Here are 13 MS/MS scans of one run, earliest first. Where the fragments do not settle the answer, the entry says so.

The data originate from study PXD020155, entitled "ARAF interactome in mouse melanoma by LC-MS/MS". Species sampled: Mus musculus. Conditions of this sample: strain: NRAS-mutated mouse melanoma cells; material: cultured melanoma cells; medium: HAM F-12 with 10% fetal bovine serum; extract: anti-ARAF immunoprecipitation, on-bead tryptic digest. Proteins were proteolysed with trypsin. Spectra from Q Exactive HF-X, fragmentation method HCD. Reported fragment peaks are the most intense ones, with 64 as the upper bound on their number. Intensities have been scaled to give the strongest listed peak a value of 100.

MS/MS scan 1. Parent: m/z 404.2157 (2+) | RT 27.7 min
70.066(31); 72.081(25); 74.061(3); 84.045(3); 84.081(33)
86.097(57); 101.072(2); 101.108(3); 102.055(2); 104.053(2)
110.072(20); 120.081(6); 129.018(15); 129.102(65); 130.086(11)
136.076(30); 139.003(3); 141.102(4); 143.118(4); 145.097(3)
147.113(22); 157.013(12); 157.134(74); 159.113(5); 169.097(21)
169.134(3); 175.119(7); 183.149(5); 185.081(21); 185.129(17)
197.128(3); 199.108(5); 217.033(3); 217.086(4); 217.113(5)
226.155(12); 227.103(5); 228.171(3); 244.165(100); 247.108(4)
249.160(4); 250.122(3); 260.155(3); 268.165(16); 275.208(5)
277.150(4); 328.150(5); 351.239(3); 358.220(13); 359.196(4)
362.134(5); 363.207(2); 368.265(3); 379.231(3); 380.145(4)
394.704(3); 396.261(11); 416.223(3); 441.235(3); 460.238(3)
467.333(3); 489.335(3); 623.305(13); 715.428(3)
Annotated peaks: 70.066 = immonium P | 74.061 = immonium T | 84.081 = immonium K-NH3 | 86.097 = immonium L/I | 101.108 = immonium K | 129.102 = y(1)-H2O | 130.086 = y(1)-NH3 | 136.076 = immonium Y | 147.113 = y(1) | 157.134 = a(2) | 185.129 = b(2) | 226.155 = y(2)-H2O | 244.165 = y(2) | 359.196 = y(3) | 362.134 = int YTD-H2O | 380.145 = int YTD | 460.238 = y(4) | 623.305 = y(5)
Rank 1: ALYTDPK (prob. 0.98)
Elemental formula: C37H58N8O12 | Protein match: Retinoid-inducible serine carboxypeptidase (Scpep1, Q920A5)

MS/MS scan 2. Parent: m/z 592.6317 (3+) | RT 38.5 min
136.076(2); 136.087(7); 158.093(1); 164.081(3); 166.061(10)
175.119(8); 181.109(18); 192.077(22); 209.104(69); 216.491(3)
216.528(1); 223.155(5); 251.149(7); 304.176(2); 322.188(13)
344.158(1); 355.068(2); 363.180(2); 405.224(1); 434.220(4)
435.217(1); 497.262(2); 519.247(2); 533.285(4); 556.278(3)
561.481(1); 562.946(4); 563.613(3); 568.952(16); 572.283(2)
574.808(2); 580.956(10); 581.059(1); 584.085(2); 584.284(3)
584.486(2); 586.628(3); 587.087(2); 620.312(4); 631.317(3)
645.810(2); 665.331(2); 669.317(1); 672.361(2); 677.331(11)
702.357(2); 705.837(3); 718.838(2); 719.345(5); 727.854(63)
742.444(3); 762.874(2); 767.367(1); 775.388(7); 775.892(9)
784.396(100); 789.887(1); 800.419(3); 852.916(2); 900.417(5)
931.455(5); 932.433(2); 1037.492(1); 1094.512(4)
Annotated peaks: 136.076 = immonium Y | 158.093 = y(1)-NH3 | 175.119 = y(1) | 181.109 = a(2) | 209.104 = b(2) | 223.155 = int HL-CO | 251.149 = int HL | 304.176 = b(3)-H2O | 322.188 = b(3) | 344.158 = int TNQ | 363.180 = y(3) | 405.224 = b(4)-H2O | 434.220 = y(4) | 533.285 = y(5) | 556.278 = y(9)^2+ | 568.952 = y(14)^3+ | 586.628 = precursor-H2O^3+ | 620.312 = y(10)^2+ | 665.331 = b(6) | 672.361 = y(6)-NH3 | 677.331 = y(11)^2+ | 719.345 = y(12)-NH3^2+ | 727.854 = y(12)^2+ | 775.388 = y(13)-H2O^2+ | 775.892 = y(13)-NH3^2+ | 784.396 = y(13)^2+ | 800.419 = y(7)-NH3 | 852.916 = y(14)^2+ | 931.455 = y(8)-NH3 | 1094.512 = y(9)-NH3
Rank 1: AHLTNQYMQRVAGMR (prob. 0.99)
Elemental formula: C74H122N26O21S2 | Protein match: Polyadenylate-binding protein (Pabpc4, Q6PHQ9)

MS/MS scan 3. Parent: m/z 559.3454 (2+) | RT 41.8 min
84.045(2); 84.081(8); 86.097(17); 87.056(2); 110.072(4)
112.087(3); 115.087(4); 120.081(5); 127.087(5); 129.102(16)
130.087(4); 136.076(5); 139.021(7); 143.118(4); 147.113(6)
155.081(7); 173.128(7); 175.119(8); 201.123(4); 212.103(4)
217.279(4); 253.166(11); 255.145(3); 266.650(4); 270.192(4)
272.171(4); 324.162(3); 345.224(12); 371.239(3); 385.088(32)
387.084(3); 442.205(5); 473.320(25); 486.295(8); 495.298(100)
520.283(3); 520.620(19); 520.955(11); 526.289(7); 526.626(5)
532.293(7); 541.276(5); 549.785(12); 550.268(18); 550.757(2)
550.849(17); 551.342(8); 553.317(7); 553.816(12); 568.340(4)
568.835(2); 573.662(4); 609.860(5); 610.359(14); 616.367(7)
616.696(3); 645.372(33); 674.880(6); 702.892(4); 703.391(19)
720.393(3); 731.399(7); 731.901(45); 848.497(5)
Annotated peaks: 84.081 = immonium K-NH3 | 86.097 = immonium L/I | 112.087 = immonium R-NH3 | 120.081 = immonium F | 129.102 = y(1)-H2O | 130.087 = y(1)-NH3 | 147.113 = y(1) | 253.166 = b(2)-NH3 | 270.192 = b(2) | 473.320 = y(4) | 486.295 = b(8)^2+ | 645.372 = b(5) | 848.497 = y(7)
Rank 1: IRIFDLGRK (prob. 0.90)
Elemental formula: C51H88N16O12

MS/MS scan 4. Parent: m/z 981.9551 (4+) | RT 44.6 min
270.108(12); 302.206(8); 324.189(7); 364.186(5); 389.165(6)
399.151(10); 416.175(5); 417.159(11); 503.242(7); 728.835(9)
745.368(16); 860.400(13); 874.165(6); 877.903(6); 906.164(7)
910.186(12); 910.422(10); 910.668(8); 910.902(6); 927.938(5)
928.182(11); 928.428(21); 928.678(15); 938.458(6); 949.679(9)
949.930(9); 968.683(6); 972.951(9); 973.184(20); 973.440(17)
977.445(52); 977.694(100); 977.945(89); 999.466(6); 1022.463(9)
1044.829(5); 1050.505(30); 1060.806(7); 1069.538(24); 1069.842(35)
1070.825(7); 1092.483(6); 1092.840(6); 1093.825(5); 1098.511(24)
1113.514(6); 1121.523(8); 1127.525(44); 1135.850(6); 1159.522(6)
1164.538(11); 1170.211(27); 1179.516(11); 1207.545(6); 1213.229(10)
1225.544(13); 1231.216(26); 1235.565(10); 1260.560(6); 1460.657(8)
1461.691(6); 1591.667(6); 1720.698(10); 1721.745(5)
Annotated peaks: 270.108 = b(3)-H2O | 364.186 = y(7)-H2O^2+ | 389.165 = a(4) | 399.151 = b(4)-H2O | 416.175 = int SAEQ | 417.159 = b(4) | 503.242 = y(5) | 728.835 = y(15)^2+ | 745.368 = y(7) | 860.400 = y(8) | 977.445 = precursor-H2O^4+ | 977.694 = precursor-NH3^4+ | 977.945 = precursor-NH3^4+ M+1 | 1022.463 = b(30)^3+ | 1050.505 = y(30)^3+ | 1060.806 = b(31)^3+ | 1098.511 = b(32)^3+ | 1127.525 = y(33)^3+ | 1170.211 = y(34)^3+ | 1213.229 = y(35)^3+ | 1231.216 = b(36)^3+
Rank 1: ESAEQSSGPGPSLRPQNSTTWRDGGGRGPDDLEGPDSK (prob. 0.90)
Elemental formula: C160H250N52O64 | Protein match: Protein PRRC2A (Prrc2a, Q7TSC1)

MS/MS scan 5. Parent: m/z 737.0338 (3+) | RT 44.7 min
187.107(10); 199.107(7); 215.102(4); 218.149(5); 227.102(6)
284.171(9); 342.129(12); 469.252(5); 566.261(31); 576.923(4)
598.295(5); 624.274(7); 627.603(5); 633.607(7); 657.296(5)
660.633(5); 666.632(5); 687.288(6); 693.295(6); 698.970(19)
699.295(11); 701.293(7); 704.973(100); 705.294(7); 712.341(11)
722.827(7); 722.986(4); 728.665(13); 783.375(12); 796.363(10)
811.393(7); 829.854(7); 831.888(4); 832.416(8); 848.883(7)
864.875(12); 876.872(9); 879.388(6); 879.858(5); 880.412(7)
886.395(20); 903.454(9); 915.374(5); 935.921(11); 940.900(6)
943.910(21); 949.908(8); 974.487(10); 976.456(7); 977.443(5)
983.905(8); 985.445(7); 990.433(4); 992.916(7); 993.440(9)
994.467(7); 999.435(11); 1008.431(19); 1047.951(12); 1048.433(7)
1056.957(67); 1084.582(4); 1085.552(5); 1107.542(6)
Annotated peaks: 218.149 = y(2) | 796.363 = b(6) | 832.416 = y(8) | 903.454 = y(9) | 974.487 = y(10) | 976.456 = b(8)-H2O | 977.443 = b(8)-NH3 | 994.467 = b(8) | 1107.542 = b(9)
Rank 1: FSREEFPTLQAAGDQDKAAK (prob. 0.90)
Elemental formula: C96H149N27O33 | Protein match: Protein PRRC2A (Prrc2a, Q7TSC1)

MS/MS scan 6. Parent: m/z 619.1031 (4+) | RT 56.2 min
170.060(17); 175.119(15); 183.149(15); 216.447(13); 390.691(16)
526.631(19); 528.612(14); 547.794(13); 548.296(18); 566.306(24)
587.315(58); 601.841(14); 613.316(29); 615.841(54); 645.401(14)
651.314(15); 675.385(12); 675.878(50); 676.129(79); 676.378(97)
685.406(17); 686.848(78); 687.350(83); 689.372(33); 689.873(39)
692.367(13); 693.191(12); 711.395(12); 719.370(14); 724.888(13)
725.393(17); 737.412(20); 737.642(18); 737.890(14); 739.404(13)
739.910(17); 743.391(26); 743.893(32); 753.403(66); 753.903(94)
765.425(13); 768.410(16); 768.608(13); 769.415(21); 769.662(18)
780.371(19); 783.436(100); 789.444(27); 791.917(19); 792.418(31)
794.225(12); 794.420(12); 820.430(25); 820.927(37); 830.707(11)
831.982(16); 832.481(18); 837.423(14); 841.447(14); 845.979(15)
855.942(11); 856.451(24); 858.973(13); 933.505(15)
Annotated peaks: 175.119 = y(1) | 526.631 = b(14)^3+ | 587.315 = y(5) | 765.425 = y(7)-H2O | 783.436 = y(7) | 789.444 = b(14)^2+ | 845.979 = b(15)^2+
Rank 1: SRRLEGLKPLSPENLPVPEVSR (prob. 0.60); else anything else (prob. 0.40)

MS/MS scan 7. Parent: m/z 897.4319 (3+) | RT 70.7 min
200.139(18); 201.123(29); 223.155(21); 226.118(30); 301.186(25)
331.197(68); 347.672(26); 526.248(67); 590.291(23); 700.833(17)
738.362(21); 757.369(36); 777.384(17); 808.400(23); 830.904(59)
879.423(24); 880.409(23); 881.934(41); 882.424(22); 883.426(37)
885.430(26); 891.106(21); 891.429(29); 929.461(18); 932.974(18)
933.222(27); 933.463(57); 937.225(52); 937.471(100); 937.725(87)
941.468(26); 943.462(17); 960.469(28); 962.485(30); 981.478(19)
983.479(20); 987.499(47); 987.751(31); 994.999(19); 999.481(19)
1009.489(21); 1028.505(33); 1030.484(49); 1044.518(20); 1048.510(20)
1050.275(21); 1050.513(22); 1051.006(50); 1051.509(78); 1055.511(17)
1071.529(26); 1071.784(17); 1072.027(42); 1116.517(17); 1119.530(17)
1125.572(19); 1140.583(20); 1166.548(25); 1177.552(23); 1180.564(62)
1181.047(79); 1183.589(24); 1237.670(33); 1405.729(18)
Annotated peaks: 331.197 = y(3) | 347.672 = b(5)^2+ | 526.248 = b(8)^2+ | 590.291 = y(5) | 700.833 = b(11)^2+ | 757.369 = b(12)^2+ | 830.904 = b(13)^2+ | 879.423 = b(14)^2+ | 891.429 = precursor-H2O^3+ | 1030.484 = y(9) | 1051.006 = b(17)^2+ | 1051.509 = b(17)^2+ M+1 | 1116.517 = b(18)^2+ | 1177.552 = y(10) | 1180.564 = b(19)^2+
Rank 1: RHREDIEDYVSLFPVEDMQPSK (prob. 0.90)
Elemental formula: C117H180N32O39S | Protein match: Mediator of RNA polymerase II transcription subunit 24 (Med24, Q99K74)

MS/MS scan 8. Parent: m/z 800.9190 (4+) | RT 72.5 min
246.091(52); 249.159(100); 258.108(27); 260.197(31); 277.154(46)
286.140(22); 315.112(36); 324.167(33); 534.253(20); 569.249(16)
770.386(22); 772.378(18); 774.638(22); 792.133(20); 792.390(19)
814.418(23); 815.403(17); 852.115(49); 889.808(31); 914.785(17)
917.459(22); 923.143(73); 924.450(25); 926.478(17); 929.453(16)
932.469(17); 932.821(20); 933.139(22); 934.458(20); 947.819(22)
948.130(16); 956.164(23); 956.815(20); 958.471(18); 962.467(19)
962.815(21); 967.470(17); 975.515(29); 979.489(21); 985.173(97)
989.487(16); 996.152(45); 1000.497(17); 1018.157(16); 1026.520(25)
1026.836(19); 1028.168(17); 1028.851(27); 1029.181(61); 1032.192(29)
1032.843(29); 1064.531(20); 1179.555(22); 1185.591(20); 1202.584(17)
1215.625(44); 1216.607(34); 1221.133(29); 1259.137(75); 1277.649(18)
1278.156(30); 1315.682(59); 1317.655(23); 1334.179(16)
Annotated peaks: 249.159 = a(2) | 260.197 = y(2) | 277.154 = b(2) | 534.253 = b(4) | 770.386 = y(13)-H2O^2+ | 814.418 = y(21)^3+ | 852.115 = y(22)^3+ | 889.808 = y(23)^3+ | 926.478 = y(16)-H2O^2+ | 975.515 = y(25)^3+ | 1064.531 = y(9) | 1179.555 = y(10) | 1185.591 = y(20)^2+ | 1221.133 = y(21)^2+ | 1277.649 = y(22)^2+ | 1278.156 = y(22)^2+ M+1 | 1334.179 = y(23)^2+
Rank 1: LYEQILAENEKLKAQLHDTNMELTDLK (prob. 0.90)
Elemental formula: C140H230N36O47S | Protein match: Protein phosphatase 1 regulatory subunit 12A (Ppp1r12a, Q9DBR7)

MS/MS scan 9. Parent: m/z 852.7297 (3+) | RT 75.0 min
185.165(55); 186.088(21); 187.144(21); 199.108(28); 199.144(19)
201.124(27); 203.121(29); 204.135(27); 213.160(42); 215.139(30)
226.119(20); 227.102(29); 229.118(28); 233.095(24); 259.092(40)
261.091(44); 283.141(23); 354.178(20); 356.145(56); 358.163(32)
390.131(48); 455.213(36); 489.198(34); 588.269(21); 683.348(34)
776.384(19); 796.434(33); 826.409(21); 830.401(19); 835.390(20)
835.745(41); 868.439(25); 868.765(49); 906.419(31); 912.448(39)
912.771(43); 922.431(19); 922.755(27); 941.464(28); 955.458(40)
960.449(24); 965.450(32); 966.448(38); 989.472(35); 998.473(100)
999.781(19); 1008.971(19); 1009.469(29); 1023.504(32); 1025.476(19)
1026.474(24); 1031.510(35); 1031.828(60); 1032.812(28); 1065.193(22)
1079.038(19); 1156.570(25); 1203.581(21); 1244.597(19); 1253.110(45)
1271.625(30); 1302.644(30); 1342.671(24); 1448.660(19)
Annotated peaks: 186.088 = b(2) | 204.135 = y(2) | 283.141 = b(3) | 354.178 = b(4) | 683.348 = y(7) | 796.434 = y(8) | 906.419 = y(19)-NH3^2+ | 965.450 = y(20)^2+ | 1008.971 = y(21)^2+ | 1009.469 = y(21)^2+ M+1 | 1271.625 = y(13) | 1342.671 = y(14)
Rank 1: ANPAWSTGAGDWADSSSVLGHLGDGK (prob. 0.90)
Elemental formula: C110H162N32O39 | Protein match: Trinucleotide repeat-containing gene 6C protein (Tnrc6c, Q3UHC0)

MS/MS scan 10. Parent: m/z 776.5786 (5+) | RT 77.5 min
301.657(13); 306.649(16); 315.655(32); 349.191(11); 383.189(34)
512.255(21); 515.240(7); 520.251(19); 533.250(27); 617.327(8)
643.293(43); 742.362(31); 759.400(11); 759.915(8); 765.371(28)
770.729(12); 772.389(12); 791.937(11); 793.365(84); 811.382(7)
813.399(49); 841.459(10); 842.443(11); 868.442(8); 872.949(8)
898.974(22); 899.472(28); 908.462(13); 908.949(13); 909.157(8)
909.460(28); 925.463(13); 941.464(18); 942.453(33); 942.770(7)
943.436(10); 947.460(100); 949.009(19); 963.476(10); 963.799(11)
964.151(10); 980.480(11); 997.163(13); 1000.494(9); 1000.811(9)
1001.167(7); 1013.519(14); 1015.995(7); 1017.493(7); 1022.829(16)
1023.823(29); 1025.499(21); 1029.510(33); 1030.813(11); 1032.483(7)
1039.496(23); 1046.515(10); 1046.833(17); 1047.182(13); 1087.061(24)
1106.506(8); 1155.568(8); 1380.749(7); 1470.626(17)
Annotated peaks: 306.649 = b(6)-H2O^2+ | 315.655 = b(6)^2+ | 349.191 = y(3) | 512.255 = y(4) | 515.240 = b(5)-H2O | 520.251 = y(9)^2+ | 533.250 = b(5) | 643.293 = y(5) | 742.362 = y(6) | 765.371 = a(7) | 770.729 = b(21)^3+ | 793.365 = b(7) | 813.399 = y(7) | 868.442 = y(23)^3+ | 872.949 = b(16)^2+ | 908.462 = b(17)^2+ | 942.453 = y(8) | 947.460 = b(26)^3+ | 963.476 = y(26)^3+ | 997.163 = y(27)^3+ | 1013.519 = b(19)^2+ | 1022.829 = b(28)^3+ | 1029.510 = y(28)^3+ | 1032.483 = y(18)^2+ | 1039.496 = y(9) | 1046.515 = b(29)^3+ | 1087.061 = b(20)^2+ | 1106.506 = b(10) | 1470.626 = y(13)
Rank 1: MARSSPYPTDVARVVNAPIFHVNSDDPEAVMYVCK (prob. 0.99)
Elemental formula: C170H264N46O52S3 | Protein match: 2-oxoglutarate dehydrogenase complex component E1 (Ogdh, Q60597)

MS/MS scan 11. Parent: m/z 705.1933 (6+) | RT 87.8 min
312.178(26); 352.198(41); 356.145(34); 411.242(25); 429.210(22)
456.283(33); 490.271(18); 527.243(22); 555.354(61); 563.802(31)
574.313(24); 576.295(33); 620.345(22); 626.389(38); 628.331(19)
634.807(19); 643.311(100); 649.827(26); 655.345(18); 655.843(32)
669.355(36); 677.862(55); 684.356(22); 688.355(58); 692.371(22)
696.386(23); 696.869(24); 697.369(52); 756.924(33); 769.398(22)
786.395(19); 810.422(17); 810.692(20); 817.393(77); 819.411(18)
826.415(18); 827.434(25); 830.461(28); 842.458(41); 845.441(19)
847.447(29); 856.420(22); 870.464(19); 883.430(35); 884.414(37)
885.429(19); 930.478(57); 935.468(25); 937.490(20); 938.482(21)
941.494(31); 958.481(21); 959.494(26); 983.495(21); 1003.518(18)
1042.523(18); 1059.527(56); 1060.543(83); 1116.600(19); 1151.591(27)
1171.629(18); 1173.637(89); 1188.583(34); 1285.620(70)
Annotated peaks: 312.178 = y(2) | 356.145 = int PEE | 411.242 = y(3) | 429.210 = y(10)^3+ | 456.283 = b(4) | 490.271 = int VINY | 555.354 = b(5) | 574.313 = y(4) | 626.389 = b(6) | 634.807 = y(10)-NH3^2+ | 643.311 = y(10)^2+ | 688.355 = y(5) | 756.924 = b(15)^2+ | 817.393 = y(6) | 830.461 = b(16)^2+ | 842.458 = b(8) | 856.420 = y(21)^3+ | 870.464 = b(17)-NH3^2+ | 930.478 = y(7) | 937.490 = b(26)^3+ | 1059.527 = y(8) | 1188.583 = y(9) | 1285.620 = y(10)
Rank 1: KDVLVATDVASKGLDFPAIQHVINYDMPEEIENYVHR (prob. 0.90)
Elemental formula: C189H293N49O59S | Protein match: Probable ATP-dependent RNA helicase DDX41 (Ddx41, Q91VN6)

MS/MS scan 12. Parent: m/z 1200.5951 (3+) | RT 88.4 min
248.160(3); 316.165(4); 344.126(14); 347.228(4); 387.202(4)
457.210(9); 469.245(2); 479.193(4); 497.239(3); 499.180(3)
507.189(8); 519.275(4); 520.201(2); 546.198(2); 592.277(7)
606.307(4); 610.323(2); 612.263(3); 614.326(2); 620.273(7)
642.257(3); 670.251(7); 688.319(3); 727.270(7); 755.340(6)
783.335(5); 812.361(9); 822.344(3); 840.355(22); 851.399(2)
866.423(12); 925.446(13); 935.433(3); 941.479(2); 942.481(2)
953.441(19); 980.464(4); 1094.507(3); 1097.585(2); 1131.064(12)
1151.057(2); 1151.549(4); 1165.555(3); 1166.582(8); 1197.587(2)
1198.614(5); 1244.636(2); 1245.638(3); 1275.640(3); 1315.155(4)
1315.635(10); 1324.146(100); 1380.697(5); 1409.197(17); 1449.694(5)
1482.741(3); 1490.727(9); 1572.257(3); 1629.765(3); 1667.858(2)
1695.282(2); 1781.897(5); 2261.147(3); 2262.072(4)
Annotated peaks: 248.160 = y(2) | 316.165 = int PFA | 344.126 = int PMD | 347.228 = y(3) | 387.202 = int PFAA | 457.210 = b(4) | 497.239 = int YYGI | 499.180 = int DYYG | 507.189 = int PMDY | 519.275 = y(5) | 520.201 = int PYSGD | 592.277 = a(5) | 606.307 = y(6) | 620.273 = b(5) | 670.251 = int PMDYY | 688.319 = y(13)-NH3^2+ | 727.270 = int PMDYYG | 755.340 = a(6) | 783.335 = b(6) | 812.361 = a(7) | 822.344 = b(7)-H2O | 840.355 = b(7) | 866.423 = y(8) | 925.446 = a(8) | 935.433 = b(8)-H2O | 953.441 = b(8) | 980.464 = y(9) | 1094.507 = y(10) | 1131.064 = y(22)^2+ | 1165.555 = y(11) | 1166.582 = y(23)^2+ | 1275.640 = y(25)^2+ | 1315.155 = y(26)-H2O^2+ | 1315.635 = y(26)-NH3^2+ | 1324.146 = y(26)^2+ | 1380.697 = y(27)^2+ | 1409.197 = y(28)^2+ | 1449.694 = y(14) | 1490.727 = y(29)^2+ | 1572.257 = y(30)^2+ | 1629.765 = y(31)^2+ | 1695.282 = y(32)^2+
Rank 1: LPMDYYGIPFAAPTALASRDGNLANNPYSGDVTK (prob. 0.90)
Elemental formula: C161H243N41O51S | Protein match: Ubiquitin-associated protein 2 (Ubap2, Q91VX2)

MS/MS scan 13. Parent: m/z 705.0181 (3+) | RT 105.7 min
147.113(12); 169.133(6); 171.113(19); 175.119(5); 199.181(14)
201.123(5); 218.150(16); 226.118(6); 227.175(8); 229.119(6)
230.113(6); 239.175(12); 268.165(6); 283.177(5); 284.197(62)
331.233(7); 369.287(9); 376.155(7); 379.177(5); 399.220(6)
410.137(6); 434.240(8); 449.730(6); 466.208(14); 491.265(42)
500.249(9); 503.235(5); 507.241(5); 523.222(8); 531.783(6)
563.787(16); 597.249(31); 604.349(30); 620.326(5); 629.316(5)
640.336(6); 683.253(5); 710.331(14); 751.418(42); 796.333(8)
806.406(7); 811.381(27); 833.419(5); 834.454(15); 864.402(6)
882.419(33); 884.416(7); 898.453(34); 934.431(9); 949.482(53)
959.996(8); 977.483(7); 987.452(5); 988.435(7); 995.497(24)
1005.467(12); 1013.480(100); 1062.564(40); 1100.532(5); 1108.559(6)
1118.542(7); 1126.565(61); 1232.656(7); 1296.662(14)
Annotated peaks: 175.119 = y(1) | 230.113 = b(2) | 379.177 = y(3) | 466.208 = y(4) | 500.249 = b(5) | 597.249 = y(5) | 710.331 = y(6) | 811.381 = y(7) | 864.402 = y(8)-H2O | 882.419 = y(8) | 934.431 = b(9) | 977.483 = y(9)-H2O | 987.452 = b(10)-H2O | 988.435 = b(10)-NH3 | 995.497 = y(9) | 1005.467 = b(10) | 1100.532 = b(11)-H2O | 1118.542 = b(11)
Rank 1: TQGNVFATDAILATLMSCTR (prob. 0.99)
Elemental formula: C89H149N25O30S2 | Protein match: Eukaryotic translation initiation factor 3 subunit D (Eif3d, O70194)
Likely interfering peptide: LGILDM(+15.99)FLGCIAK/2 at m/z 705.38, with 147.113 = y(1) | 171.113 = b(2) | 218.150 = y(2) | 284.197 = b(3) | 331.233 = y(3) | 434.240 = y(4) | 491.265 = y(5) | 604.349 = y(6) | 751.418 = y(7) | 898.453 = y(8) | 1013.480 = y(9) | 1126.565 = y(10)